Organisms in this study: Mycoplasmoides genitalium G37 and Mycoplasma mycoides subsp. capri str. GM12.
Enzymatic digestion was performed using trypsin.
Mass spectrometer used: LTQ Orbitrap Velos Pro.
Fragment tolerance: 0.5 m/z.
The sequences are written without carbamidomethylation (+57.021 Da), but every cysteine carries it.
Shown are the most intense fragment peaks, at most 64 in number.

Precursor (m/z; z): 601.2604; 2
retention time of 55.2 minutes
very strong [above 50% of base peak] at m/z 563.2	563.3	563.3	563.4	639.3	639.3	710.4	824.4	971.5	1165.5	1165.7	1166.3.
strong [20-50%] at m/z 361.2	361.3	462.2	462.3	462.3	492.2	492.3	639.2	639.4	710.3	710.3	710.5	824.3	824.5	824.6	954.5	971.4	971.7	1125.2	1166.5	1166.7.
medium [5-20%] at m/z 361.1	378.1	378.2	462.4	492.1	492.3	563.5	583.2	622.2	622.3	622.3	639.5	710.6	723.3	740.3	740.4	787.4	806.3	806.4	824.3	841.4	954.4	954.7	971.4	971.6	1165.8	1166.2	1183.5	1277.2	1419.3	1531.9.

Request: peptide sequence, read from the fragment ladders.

The neutral mass is 1200.506 Da for the 2+ precursor at m/z 601.2604.

y ladder, starting at 19.018 for water plus a proton, read from the C-terminus:
y ion 361.2: +342.2 = possibly R + W
y ion 462.3: +101.1 = T
y ion 563.3: +101.0 = T
y ion 710.4: +147.1 = F
y ion 824.4: +114.0 = N
y ion 971.5: +147.1 = F
The last y ion falls 230.0 short of MH+, which corresponds to possibly D + D, or E + T, or M + V

For the b series, read from the N-terminus and start from a proton (1.007):
b ion 378.2: +377.2 = residues left unassigned
b ion 492.2: +114.0 = N
b ion 639.3: +147.1 = F
b ion 740.3: +101.0 = T
b ion 841.4: +101.1 = T
Subtracting water and the last b ion from MH+: 342.1 = possibly R + W

Putting the steps together: [230.0 Da]FNFTT[342.2 Da]. This is not a full sequence.

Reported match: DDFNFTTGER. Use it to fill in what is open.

- DD: calculated 230.054, observed 230.0
- GER: calculated 342.165, observed 342.2
Calculated mass 1200.505 Da; observed 1200.506 Da.

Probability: 0.99
Marked peaks: [(361.2, "y3+"), (462.3, "y4+"), (563.3, "y5+"), (710.4, "y6+"), (824.4, "y7+"), (971.5, "y8+"), (378.2, "b3+"), (492.2, "b4+"), (639.3, "b5+"), (740.3, "b6+"), (841.4, "b7+"), (806.4, "y7-H2O+"), (954.5, "y8-NH3+"), (622.3, "b5-NH3+"), (723.3, "b6-NH3+")]